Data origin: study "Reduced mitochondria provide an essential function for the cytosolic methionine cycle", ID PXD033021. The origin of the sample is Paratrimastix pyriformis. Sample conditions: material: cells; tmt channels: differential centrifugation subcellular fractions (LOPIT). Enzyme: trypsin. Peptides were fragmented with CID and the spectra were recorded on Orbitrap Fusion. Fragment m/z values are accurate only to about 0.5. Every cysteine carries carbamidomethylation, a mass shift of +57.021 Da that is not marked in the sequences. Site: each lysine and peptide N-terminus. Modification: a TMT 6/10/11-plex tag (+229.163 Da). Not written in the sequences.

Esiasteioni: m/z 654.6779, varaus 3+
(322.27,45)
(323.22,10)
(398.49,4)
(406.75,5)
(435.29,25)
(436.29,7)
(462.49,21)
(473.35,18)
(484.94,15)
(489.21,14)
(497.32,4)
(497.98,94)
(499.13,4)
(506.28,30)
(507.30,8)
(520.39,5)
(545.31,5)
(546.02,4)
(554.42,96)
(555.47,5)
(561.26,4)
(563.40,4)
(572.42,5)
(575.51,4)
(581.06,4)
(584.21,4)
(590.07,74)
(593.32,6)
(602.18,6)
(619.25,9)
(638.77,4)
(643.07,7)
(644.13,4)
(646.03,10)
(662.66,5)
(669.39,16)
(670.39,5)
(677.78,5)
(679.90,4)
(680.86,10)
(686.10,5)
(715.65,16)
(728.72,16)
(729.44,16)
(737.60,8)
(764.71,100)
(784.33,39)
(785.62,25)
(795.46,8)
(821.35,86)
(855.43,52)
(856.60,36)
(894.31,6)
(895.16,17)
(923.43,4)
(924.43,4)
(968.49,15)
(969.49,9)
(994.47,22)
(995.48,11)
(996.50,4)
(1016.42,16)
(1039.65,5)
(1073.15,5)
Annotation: 322.27: y2; 435.29: y3; 669.39: y5; 784.33: y6; 855.43: y7; 968.49: y8; 484.94: y8^2+; 1039.65: y9; 520.39: y9^2+; 584.21: y10^2+; 785.62: y14^2+; 593.32: b3; 795.46: b5; 923.43: b6; 994.47: b7; 497.98: b7^2+; 554.42: b8^2+; 590.07: b9^2+; 764.71: b12^2+; 821.35: b13^2+; 545.31: b8-H2O^2+; 506.28: y4 or b2; 728.72: y13^2+ or b11^2+; 436.29: y3 iso1; 670.39: y5 iso1; 856.60: y7 iso1; 969.49: y8 iso1; 995.48: b7 iso1
First choice: YLSSDQALADYALFR
Certainty: 0.99
Mods: only the fixed ones
Chemical formula: C87[13C]4H137N20[15N]O27
Precursor error: +1.1 ppm
Intensity explained: 75%
Cleavages seen: 10 of 14
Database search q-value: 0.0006
From protein: Thymus-specific serine protease (PAPYR_9586, A0ABQ8U7Y3)
Taxon: Paratrimastix pyriformis
Precursor neutral mass: 1961.012 Da